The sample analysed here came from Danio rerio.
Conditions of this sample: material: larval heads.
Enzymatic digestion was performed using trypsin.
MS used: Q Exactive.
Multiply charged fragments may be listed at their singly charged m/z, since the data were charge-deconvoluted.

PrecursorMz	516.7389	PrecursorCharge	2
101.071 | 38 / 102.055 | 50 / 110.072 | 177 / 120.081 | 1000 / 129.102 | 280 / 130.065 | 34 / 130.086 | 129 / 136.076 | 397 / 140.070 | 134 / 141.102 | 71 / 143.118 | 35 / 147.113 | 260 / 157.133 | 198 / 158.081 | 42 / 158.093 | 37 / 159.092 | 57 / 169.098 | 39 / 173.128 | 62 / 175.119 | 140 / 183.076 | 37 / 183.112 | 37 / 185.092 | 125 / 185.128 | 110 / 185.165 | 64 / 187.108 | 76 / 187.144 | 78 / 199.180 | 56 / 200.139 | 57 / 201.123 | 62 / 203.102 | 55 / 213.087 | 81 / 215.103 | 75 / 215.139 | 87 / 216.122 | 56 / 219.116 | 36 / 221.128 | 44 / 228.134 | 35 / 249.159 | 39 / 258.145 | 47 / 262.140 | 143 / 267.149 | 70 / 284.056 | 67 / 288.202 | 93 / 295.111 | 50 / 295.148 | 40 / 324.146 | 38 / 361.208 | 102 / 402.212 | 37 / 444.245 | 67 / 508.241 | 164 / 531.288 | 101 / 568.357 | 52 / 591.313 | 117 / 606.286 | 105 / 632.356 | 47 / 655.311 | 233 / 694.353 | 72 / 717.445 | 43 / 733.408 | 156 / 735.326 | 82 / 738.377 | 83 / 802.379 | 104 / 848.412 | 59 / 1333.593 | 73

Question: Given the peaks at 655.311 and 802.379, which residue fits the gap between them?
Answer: The step is 147.068; phenylalanine (F) has residue mass 147.068 and matches it.

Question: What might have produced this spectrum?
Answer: ETFFM[Oxidation]VDK - almost certain

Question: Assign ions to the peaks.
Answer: 102.055 -> a1; 120.081 -> imm F; 129.102 -> y1-H2O; 130.086 -> y1-NH3; 147.113 -> y1; 203.102 -> a2; 213.087 -> b2-H2O; 262.140 -> y2; 361.208 -> y3; 444.245 -> y4-CH4SO; 508.241 -> y4; 591.313 -> y5-CH4SO; 655.311 -> y5; 738.377 -> y6-CH4SO; 802.379 -> y6

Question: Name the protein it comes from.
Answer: Titin isoform X1 (ttn.2, A0AC58GHF7), residues 16853 to 16860.